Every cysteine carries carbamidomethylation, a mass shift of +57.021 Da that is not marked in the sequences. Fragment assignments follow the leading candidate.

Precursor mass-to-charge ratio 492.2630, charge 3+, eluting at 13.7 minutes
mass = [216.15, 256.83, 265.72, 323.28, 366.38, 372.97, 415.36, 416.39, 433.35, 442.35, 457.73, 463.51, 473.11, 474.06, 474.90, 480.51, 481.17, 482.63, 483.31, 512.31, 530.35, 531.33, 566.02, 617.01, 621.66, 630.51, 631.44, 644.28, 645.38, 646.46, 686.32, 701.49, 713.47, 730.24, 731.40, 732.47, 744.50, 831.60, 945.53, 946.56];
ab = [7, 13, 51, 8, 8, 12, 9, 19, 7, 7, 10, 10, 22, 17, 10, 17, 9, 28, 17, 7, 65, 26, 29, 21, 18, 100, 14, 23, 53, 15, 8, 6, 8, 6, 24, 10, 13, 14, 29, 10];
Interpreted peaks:
- 630.51: y(12)++
- 530.35: y(5)
- 645.38: y(6)
- 265.72: y(5)++
- 945.53: b(9)
- 566.02: y(11)++
- 731.40: b(7)
- 644.28: b(6)
- 473.11: y(9)++ or b(9)++
- 646.46: y(6) 13C
- 831.60: y(8)
- 744.50: y(7)
- 372.97: y(7)++
- 946.56: b(9) 13C
- 732.47: b(7) 13C
- 415.36: y(4)-H2O
- 366.38: b(7)++
- 713.47: b(7)-H2O
- 433.35: y(4)
- 216.15: b(2)
- 512.31: y(5)-H2O
Leading candidate: SKEGEISVDPTGKK (0.99)
Mods: none | Theoretical neutral mass: 1473.7675 Da | Precursor error: -0.2 ppm | Explained intensity: 66% | Backbone bonds with an ion: 7 of 13 | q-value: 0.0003 | Residues the ladder does not order: S1-K2, G4-I6, T11-K14

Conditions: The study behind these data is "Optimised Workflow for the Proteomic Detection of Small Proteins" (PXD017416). The biological source of the sample is Bacillus subtilis subsp. subtilis str. 168. Experimental condition: strain: 168 trp+; material: cells (intracellular proteins); extract: Arg-C digest; method: LTQ Orbitrap Elite, CID. The fragmentation method was CID. Fragment masses are of low resolution, good to about 0.5 m/z.